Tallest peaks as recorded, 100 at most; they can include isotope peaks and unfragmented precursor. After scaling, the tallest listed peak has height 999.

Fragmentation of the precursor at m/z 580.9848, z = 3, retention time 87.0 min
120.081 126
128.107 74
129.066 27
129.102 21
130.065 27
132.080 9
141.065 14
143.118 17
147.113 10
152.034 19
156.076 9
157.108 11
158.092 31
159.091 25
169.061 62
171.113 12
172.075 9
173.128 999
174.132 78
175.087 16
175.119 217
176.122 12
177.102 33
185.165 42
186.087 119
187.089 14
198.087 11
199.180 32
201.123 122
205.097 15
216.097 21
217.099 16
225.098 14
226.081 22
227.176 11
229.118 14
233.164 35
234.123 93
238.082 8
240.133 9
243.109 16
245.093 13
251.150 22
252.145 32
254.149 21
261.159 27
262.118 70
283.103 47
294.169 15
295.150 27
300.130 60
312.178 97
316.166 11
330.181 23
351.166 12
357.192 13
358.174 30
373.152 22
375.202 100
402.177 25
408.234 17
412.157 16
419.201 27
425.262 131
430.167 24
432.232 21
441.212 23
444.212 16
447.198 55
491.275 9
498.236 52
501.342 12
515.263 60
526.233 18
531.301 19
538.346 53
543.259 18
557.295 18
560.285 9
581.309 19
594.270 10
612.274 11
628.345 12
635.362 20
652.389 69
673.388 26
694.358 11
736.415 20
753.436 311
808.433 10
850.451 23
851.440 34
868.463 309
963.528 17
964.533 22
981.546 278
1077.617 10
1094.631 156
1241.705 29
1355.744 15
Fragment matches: 173.128 is a2, 753.436 is y6, 868.463 is y7, 981.546 is y8, 175.119 is y1, 1094.631 is y9, 425.262 is y3, 120.081 is imm. F, 201.123 is b2, 186.087 is int GQ, 375.202 is int NFL, 312.178 is y2, 234.123 is int NF-CO, 174.132 is a2 isotope, 262.118 is int NF, 652.389 is y5, 300.130 is int GQN, 447.198 is int GQNF, 538.346 is y4, 233.164 is int FL-CO, 851.440 is y7-NH3, 199.180 is int LI-CO, 158.092 is y1-NH3, 1241.705 is y10, 261.159 is int FL, 295.150 is y2-NH3, 850.451 is y7-H2O, 251.150 is int LH, 216.097 is int TN, 736.415 is y6-NH3, 635.362 is y5-NH3, 963.528 is y8-H2O, 143.118 is int LG-CO, 408.234 is y3-NH3, 444.212 is int IDTN, 243.109 is int QN, 1355.744 is y11, 294.169 is y2-H2O, 229.118 is int ID, 187.089 is int GQ isotope, 176.122 is y1 isotope, 171.113 is int LG, 227.176 is int LI, 157.108 is y1-H2O, 198.087 is int TN-H2O, 491.275 is y8^2+, 240.133 is b3-H2O
Peptide call: SLGQNFLIDTNILHR (very high, 99%)
Formula: C77H125N23O23
Monoisotopic mass: 1739.9319 Da
Error: +0.4 ppm
Matched intensity: 77%
Bond coverage: 12 of 14
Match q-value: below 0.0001
From protein: Ribosomal RNA small subunit methyltransferase A (rsmA, A0A0B6A743)
Species: Priestia megaterium
Observed mass: 1739.933 Da

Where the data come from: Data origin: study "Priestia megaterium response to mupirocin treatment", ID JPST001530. Taxonomy: Priestia megaterium NBRC 15308 = ATCC 14581. Experimental condition: strain: NBRC 15308 (ATCC 14581). Proteins were subjected to digestion with trypsin. Note that the instrument was Q Exactive.